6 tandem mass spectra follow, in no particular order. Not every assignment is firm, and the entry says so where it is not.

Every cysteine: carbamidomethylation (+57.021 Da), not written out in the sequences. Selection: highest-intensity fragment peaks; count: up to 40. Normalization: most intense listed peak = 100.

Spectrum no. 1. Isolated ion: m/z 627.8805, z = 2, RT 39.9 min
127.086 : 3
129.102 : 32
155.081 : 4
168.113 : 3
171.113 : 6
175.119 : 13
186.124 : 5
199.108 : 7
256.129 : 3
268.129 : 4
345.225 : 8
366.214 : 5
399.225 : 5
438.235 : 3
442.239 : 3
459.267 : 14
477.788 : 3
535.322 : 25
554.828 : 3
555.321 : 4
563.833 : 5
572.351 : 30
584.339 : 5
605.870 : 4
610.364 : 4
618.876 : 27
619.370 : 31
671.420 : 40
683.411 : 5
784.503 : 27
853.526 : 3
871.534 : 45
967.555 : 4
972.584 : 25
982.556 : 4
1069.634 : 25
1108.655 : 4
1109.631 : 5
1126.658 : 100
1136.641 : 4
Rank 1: KGPTSLVLNGIR
How sure: 0.99
Modifications: none
Chemical formula: C55H99N17O16
Matched intensity: 90%
Species: Homo sapiens
Residues whose order the peaks leave open: none
Labelled peaks: 175.119 [y1]; 345.225 [y3]; 459.267 [y4]; 572.351 [y5]; 671.420 [y6]; 784.503 [y7]; 871.534 [y8]; 972.584 [y9]; 1069.634 [y10]; 535.322 [y10 2+]; 1126.658 [y11]; 563.833 [y11 2+]; 186.124 [b2]; 584.339 [b6]; 683.411 [b7]; 967.555 [b10]; 442.239 [y4-NH3]; 555.321 [y5-NH3]; 853.526 [y8-H2O]; 477.788 [y9-H2O 2+]; 1108.655 [y11-H2O]; 1109.631 [y11-NH3]; 554.828 [y11-H2O 2+]; 168.113 [b2-H2O]; 366.214 [b4-H2O]; 618.876 [precursor-H2O 2+]; 619.370 [precursor-NH3 2+]; 127.086 [int GP-CO]; 155.081 [int GP]; 171.113 [int GI]; 199.108 [int PT]; 256.129 [int GPT]; 399.225 [int PTSL]

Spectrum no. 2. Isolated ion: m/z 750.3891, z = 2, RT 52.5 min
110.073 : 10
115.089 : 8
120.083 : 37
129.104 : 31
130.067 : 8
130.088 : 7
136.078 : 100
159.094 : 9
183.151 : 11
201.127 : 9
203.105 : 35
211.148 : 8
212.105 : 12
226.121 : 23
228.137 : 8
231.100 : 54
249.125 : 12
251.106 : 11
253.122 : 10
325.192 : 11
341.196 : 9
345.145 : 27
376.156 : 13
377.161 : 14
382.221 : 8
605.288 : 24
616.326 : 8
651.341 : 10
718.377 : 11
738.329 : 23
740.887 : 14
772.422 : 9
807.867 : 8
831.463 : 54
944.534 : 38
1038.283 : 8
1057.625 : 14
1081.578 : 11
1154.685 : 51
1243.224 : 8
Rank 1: TENPLILIDEVDK at M+1
How sure: 0.80
Other contenders: TEN[Deamidated]PLILIDEVDK (prob. 0.10)
Either deamidation, or the instrument picked a heavier isotope.
Species: Homo sapiens
Labelled peaks, taking the likeliest candidate: 605.288 [y5]; 718.377 [y6]; 831.463 [y7]; 944.534 [y8]; 1057.625 [y9]; 1154.685 [y10]; 231.100 [b2]; 345.145 [b3]; 129.104 [y1-H2O]; 130.088 [y1-NH3]; 651.341 [b6-NH3]; 203.105 [a2]; 325.192 [int NPL]

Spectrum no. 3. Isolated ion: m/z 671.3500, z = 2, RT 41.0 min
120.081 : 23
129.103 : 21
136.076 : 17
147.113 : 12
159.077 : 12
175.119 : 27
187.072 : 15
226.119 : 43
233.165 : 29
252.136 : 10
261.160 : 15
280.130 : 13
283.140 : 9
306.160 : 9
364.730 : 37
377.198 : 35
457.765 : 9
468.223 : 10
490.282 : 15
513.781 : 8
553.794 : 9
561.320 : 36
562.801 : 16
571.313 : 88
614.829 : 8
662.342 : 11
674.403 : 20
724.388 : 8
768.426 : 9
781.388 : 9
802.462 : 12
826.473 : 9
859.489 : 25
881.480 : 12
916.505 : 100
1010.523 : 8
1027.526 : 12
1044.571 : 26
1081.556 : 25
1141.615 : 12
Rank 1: [Acetyl]-ASPQGGQIAIAMR
How sure: 0.99
Modifications: acetylation on the N-terminus
Chemical formula: C56H96N18O18S
Matched intensity: 64%
Species: Homo sapiens
Residues whose order the peaks leave open: none
Labelled peaks: 175.119 [y1]; 306.160 [y2]; 377.198 [y3]; 490.282 [y4]; 561.320 [y5]; 674.403 [y6]; 802.462 [y7]; 859.489 [y8]; 916.505 [y9]; 1044.571 [y10]; 1141.615 [y11]; 571.313 [y11 2+]; 614.829 [y12 2+]; 781.388 [b8]; 562.801 [y11-NH3 2+]; 280.130 [b3-H2O]; 662.342 [precursor-H2O 2+]; 226.119 [int PQ]; 283.140 [int PQG]; 468.223 [int PQGGQ]

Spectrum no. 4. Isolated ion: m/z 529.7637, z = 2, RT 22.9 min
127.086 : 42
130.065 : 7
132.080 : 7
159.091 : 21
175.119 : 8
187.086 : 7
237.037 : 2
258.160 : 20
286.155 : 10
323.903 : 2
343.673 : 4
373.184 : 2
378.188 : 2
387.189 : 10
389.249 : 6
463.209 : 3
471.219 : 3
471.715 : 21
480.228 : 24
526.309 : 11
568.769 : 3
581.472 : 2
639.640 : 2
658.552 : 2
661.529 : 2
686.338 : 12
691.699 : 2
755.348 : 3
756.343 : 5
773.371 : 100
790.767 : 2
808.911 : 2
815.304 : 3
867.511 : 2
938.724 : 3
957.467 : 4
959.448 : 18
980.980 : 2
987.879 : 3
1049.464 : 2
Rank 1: VWSCHTLR
How sure: 0.99
Modifications: only the fixed ones
Chemical formula: C46H71N15O12S
Matched intensity: 72%
Species: Homo sapiens
Residues whose order the peaks leave open: T6-L7
Labelled peaks: 175.119 [y1]; 389.249 [y3]; 526.309 [y4]; 686.338 [y5]; 343.673 [y5 2+]; 773.371 [y6]; 387.189 [y6 2+]; 959.448 [y7]; 480.228 [y7 2+]; 286.155 [b2]; 373.184 [b3]; 756.343 [y6-NH3]; 378.188 [y6-H2O 2+]; 471.219 [y7-H2O 2+]; 471.715 [y7-NH3 2+]; 258.160 [a2]; 159.091 [imm W]

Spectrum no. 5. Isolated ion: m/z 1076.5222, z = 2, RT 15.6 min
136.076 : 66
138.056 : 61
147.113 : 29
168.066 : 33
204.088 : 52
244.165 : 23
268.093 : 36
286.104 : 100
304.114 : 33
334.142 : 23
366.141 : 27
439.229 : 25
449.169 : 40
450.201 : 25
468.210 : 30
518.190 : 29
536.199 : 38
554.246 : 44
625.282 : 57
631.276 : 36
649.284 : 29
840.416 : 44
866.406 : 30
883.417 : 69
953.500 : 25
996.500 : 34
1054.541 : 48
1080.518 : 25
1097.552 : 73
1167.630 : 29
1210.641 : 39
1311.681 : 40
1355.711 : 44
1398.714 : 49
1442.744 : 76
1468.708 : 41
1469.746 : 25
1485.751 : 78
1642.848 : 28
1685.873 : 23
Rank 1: DSTYSLSSTLTLSK[Carbamyl]ADYEK
How sure: 0.99
Modifications: carbamylation on K14
Chemical formula: C92H146N22O37
Matched intensity: 55%
Residues whose order the peaks leave open: D1-T3, S5-L6, S13-K14, D16-E18
Labelled peaks: 147.113 [y1]; 554.246 [y4]; 625.282 [y5]; 883.417 [y7]; 996.500 [y8]; 1097.552 [y9]; 1210.641 [y10]; 1311.681 [y11]; 1398.714 [y12]; 1485.751 [y13]; 1685.873 [y15]; 304.114 [b3]; 1080.518 [y9-NH3]; 1468.708 [y13-NH3]; 286.104 [b3-H2O]; 449.169 [b4-H2O]; 536.199 [b5-H2O]; 649.284 [b6-H2O]; 136.076 [imm Y]

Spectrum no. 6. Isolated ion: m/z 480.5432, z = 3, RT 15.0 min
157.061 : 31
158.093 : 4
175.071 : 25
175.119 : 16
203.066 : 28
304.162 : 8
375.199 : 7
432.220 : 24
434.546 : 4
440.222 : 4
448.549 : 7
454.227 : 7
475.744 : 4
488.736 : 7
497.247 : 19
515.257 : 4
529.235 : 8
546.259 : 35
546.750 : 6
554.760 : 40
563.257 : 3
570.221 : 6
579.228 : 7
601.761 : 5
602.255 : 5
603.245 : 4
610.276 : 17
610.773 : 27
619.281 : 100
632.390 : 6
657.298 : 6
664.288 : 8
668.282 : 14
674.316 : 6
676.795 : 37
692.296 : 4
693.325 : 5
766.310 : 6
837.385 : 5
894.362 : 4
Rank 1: SDEDRYQNGAER
How sure: 0.99
Modifications: none
Chemical formula: C56H86N20O25
Matched intensity: 78%
Species: Homo sapiens
Residues whose order the peaks leave open: none
Labelled peaks: 175.119 [y1]; 304.162 [y2]; 375.199 [y3]; 432.220 [y4]; 546.259 [y5]; 674.316 [y6]; 837.385 [y7]; 497.247 [y8 2+]; 554.760 [y9 2+]; 619.281 [y10 2+]; 676.795 [y11 2+]; 203.066 [b2]; 894.362 [b7]; 158.093 [y1-NH3]; 529.235 [y5-NH3]; 657.298 [y6-NH3]; 488.736 [y8-NH3 2+]; 610.276 [y10-H2O 2+]; 610.773 [y10-NH3 2+]; 668.282 [y11-NH3 2+]; 175.071 [a2]; 563.257 [int DRYQ]

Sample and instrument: The biological material was derived from Homo sapiens. Proteins were cut into peptides with trypsin. Acquired with HCD fragmentation.